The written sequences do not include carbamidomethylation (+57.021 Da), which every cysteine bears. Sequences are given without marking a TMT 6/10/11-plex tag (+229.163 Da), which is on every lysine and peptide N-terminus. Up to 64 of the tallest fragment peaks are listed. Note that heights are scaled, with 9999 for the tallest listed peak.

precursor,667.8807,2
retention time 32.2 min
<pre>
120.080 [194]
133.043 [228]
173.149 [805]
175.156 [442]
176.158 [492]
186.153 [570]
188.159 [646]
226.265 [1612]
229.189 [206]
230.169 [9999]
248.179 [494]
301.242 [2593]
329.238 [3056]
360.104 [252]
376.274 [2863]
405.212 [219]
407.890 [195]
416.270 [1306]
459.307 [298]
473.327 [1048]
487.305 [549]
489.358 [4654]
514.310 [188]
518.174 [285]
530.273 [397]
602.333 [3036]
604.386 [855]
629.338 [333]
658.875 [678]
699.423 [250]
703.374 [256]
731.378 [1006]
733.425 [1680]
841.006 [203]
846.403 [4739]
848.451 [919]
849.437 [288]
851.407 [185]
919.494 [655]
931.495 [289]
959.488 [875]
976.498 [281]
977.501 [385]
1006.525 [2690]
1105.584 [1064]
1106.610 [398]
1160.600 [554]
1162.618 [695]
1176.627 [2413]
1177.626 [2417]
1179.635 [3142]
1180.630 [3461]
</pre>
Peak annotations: y_1 +K = 376.274, y_2 +L = 489.358, y_3 +D = 604.386, y_4 +E = 733.425, y_5 +D = 848.451, y_6 +A = 919.494, y_7 +S = 1006.525, b_1 +V = 329.238, b_2 +S = 416.270, b_3 +A = 487.305, b_4 +D = 602.333, b_5 +E = 731.378, b_6 +D = 846.403, b_7 +L = 959.488, a_1 = 301.242, a_3 = 459.307, a_7 = 931.495, precursor-H2O^2 = 658.875, internal DED = 360.104, cleaved tag = 230.169
Peptide matches:
#1 VSADEDLK, 0.99
Modified residues: only the fixed ones | Calculated mass: 1333.7495 Da | Matched intensity: 64% | Protein match: Sorting nexin-6 (SNX6, Q9UNH7) | Position in protein: 284-291 | Species: Homo sapiens | Measured neutral mass: 1333.747 Da | Order taken from the database: none

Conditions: Material from Homo sapiens was analysed. Sample conditions: strain: SaOS-2; material: osteosarcoma cells; tmt mix: MST4 overexpression and empty vector control, three replicates each. Protein cleavage by trypsin. Instrument and fragmentation method: Orbitrap Fusion, HCD.